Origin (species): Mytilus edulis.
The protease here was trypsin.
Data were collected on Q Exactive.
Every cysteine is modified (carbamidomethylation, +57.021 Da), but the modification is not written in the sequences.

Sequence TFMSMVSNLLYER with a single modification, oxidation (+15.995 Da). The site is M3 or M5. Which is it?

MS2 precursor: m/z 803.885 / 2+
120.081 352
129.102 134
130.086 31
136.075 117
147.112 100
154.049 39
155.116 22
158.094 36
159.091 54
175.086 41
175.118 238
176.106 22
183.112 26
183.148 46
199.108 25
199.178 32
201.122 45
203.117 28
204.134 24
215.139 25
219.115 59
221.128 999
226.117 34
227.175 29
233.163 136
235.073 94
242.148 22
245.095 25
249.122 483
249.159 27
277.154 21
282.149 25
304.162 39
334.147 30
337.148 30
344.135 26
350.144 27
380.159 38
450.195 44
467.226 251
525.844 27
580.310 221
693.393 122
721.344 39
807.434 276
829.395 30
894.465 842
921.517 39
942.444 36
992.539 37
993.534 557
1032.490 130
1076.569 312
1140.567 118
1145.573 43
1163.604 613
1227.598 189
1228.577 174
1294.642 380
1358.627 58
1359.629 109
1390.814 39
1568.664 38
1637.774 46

Position of the modification: M5. Written out: TFMSM(ox)VSNLLYER. With the modification on M5 there is a fit to b3 at 380.159, y9 at 1140.567 and y10 at 1227.598; with it on M3 there is not.

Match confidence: confident, 99%
Identified fragments: imm F = 120.081 | imm Y = 136.075 | y1-NH3 = 158.094 | y1 = 175.118 | int(LL-CO) = 199.178 | a2 = 221.128 | int(LL) = 227.175 | int(SM(ox)) = 235.073 | b2 = 249.122 | int(LY-CO) = 249.159 | int(LY) = 277.154 | y2 = 304.162 | b3 = 380.159 | y3-NH3 = 450.195 | y3 = 467.226 | y4 = 580.310 | y5 = 693.393 | y6 = 807.434 | y7 = 894.465 | y8 = 993.534 | y9-CH4SO = 1076.569 | y9 = 1140.567 | y10-CH4SO = 1163.604 | y10 = 1227.598 | y11-CH4SO = 1294.642 | y11 = 1358.627